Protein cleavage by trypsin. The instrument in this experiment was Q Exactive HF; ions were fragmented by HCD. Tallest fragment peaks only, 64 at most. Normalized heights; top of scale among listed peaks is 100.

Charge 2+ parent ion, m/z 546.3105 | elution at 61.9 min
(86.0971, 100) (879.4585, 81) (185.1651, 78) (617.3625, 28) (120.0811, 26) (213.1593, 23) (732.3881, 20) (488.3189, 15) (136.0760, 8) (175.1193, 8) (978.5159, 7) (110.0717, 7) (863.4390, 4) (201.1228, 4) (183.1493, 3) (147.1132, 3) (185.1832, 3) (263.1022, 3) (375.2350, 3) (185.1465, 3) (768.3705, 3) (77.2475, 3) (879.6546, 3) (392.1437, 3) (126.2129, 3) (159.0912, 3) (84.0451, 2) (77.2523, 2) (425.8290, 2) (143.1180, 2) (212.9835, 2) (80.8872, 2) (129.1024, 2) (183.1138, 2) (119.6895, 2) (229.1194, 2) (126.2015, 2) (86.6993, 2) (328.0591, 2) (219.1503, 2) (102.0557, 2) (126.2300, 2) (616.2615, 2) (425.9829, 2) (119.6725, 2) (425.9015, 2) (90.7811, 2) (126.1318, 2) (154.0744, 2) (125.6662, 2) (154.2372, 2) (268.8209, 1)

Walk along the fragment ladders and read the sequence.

The precursor ion at m/z 546.3105 carries charge 2+, so its neutral mass is 1090.606 Da.

Starting from water plus a proton (19.018), the y series reads from the C-terminus:
y1 175.1193: +156.1015 = R
y3 375.2350: +200.1157 = a gap that may be L/I + S, or T + V (this step gives no order)
y4 488.3189: +113.0839 = L/I
y5 617.3625: +129.0436 = E
y6 732.3881: +115.0256 = D
y7 879.4585: +147.0704 = F
y8 978.5159: +99.0574 = V
Remainder from the last y ion to MH+: 113.10 = L/I

What the steps support is LVFDEL(200.1157 Da)R; they leave the rest open. Leu and Ile weigh the same, so both are written L.

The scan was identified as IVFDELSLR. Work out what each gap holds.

200.1157 Da is SL, whose residues add up to 200.116.
The whole peptide comes to 1090.602 Da, against 1090.606 measured.

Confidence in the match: 99%
Explained peaks: 86.0971 imm L/I; 879.4585 y7; 185.1651 a2; 617.3625 y5; 120.0811 imm F; 213.1593 b2; 732.3881 y6; 488.3189 y4; 175.1193 y1; 978.5159 y8; 201.1228 internal LS; 263.1022 internal FD; 375.2350 y3; 392.1437 internal FDE; 84.0451 imm E-18; 183.1138 internal LS-18; 102.0557 imm E